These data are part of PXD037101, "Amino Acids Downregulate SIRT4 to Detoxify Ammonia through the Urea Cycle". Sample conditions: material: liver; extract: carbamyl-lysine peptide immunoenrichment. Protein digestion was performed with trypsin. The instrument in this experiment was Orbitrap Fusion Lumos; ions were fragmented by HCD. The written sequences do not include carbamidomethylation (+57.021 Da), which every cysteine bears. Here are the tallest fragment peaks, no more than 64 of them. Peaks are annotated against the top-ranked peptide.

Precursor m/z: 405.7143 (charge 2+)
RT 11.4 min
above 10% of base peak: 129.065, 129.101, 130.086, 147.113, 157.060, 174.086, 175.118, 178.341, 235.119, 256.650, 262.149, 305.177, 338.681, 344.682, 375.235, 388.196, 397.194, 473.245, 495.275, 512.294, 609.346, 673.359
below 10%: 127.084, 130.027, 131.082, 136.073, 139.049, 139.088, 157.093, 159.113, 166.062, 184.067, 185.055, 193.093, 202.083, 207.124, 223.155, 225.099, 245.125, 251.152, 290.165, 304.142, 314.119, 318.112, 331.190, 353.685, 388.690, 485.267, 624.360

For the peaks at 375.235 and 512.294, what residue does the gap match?
The difference is 137.059, which corresponds to histidine (H), residue mass 137.059.

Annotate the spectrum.
y1 175.118, y2 262.149, y3 375.235, y4 512.294, y4²⁺ 256.650, y5 609.346, y5²⁺ 305.177, b2 202.083, y2-NH3 245.125, b2-NH3 185.055, a2 174.086, int(PH-CO) 207.124, int(HL-CO) 223.155, int(PH) 235.119, int(HL) 251.152

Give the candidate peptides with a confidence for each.
1) NSPHLSR (0.95)